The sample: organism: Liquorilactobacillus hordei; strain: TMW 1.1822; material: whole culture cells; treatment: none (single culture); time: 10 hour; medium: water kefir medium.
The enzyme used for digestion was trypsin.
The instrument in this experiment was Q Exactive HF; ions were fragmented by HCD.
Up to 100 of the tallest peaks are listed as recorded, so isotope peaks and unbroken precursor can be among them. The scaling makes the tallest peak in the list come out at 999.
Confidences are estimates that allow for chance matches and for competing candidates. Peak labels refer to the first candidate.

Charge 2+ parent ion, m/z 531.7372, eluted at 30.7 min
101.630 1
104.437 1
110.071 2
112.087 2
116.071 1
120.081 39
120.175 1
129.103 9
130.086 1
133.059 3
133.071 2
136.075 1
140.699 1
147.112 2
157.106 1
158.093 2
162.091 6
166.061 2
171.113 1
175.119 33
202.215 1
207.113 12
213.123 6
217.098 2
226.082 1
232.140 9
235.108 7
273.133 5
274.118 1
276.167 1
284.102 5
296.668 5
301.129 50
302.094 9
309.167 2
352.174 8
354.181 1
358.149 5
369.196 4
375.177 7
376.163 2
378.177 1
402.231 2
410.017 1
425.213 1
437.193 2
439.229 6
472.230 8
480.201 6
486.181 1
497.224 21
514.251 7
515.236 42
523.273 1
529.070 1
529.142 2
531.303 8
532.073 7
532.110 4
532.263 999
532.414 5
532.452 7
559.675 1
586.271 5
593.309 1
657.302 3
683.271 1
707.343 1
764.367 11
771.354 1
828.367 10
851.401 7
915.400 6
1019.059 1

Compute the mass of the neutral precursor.
M = (m/z − 1.00728) × 2 = 1061.460 Da.

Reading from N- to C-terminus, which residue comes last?
R, arginine.

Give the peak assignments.
  175.119 y1
  276.167 y2
  439.229 y3
  586.271 y4
  657.302 y5
  771.354 y6
  828.367 y7
  915.400 y8
  235.108 b2
  158.093 y1-NH3
  593.309 y5-CH4SO
  707.343 y6-CH4SO
  764.367 y7-CH4SO
  851.401 y8-CH4SO
  217.098 b2-H2O
  274.118 b3-H2O
  207.113 a2
  112.087 imm R-NH3
  120.081 imm F
  136.075 imm Y

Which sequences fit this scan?
FSGNAM[+15.9949]YTR
How sure: firm
Close rivals: none